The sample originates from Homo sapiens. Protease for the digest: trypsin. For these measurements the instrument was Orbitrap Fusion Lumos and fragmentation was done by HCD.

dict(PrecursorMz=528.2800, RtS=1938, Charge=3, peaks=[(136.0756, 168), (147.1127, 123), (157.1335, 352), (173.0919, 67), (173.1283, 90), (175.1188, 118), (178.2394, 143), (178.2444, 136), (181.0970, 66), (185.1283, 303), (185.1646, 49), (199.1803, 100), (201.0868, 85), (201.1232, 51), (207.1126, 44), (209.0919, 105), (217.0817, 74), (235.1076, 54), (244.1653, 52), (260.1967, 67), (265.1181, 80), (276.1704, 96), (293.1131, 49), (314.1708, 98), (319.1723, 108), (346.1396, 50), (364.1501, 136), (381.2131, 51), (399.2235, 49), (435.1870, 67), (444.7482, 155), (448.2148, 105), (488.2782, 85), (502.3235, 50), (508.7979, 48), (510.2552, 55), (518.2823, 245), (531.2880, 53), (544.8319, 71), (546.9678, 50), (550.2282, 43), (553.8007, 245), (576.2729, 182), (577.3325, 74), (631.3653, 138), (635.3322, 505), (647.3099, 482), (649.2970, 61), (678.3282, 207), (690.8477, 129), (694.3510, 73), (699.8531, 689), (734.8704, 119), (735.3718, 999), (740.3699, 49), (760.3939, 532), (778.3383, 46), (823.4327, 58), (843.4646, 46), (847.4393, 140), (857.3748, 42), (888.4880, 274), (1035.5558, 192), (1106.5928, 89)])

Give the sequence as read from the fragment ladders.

The 3+ precursor at m/z 528.2800 corresponds to a neutral mass of 1581.818 Da.

With water plus a proton (19.018) as the starting point, the y ladder from the C-terminus reads:
y1 175.1188: +156.1010 = R
y3 319.1723: +144.0535 = possibly G + S
y4 448.2148: +129.0425 = E
y5 576.2729: +128.0581 = Q
y6 647.3099: +71.0370 = A
y7 760.3939: +113.0840 = L/I
y8 888.4880: +128.0941 = K
y9 1035.5558: +147.0678 = F
y10 1106.5928: +71.0370 = A
Last y ion to MH+: 476.23 = a gap, not read here

b series from the N-terminal end, starting value H+ (1.007):
b2 185.1283: +184.1210 = possibly A + L/I
b3 314.1708: +129.0425 = E
b? 823.4327: +509.2619 = a gap, not read here

The complement of y 1106.5928 lies 163.07 from b 314.1708: Y

What the steps support is {184.1210}EYAFKLAQE{144.0535}R; they leave the rest open. Mass does not tell L from I, so L stands for either.

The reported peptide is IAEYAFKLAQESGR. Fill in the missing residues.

IA accounts for the 184.1210 gap (calc. 184.121).
SG accounts for the 144.0535 gap (calc. 144.053).
Total: 1581.815 Da calculated, 1581.818 Da from the precursor.

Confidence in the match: 99%
Explained peaks:
735.37 → y13^2+
699.85 → y12^2+
760.39 → y7
635.33 → y11^2+
647.31 → y6
157.13 → a2
185.13 → b2
888.49 → y8
518.28 → y9^2+
553.80 → y10^2+
1035.56 → y9
576.27 → y5
136.08 → Y immonium
444.75 → y8^2+
364.15 → internal-AEY
690.85 → y12-18^2+
175.12 → y1
319.17 → y3
448.21 → y4
314.17 → b3
276.17 → internal-FK
1106.59 → y10
201.09 → internal-AE
265.12 → internal-EY-28
217.08 → internal-ES
173.09 → internal-AE-28
435.19 → internal-AEYA
823.43 → b7
235.11 → internal-YA
346.14 → internal-AEY-18
293.11 → internal-EY
207.11 → internal-YA-28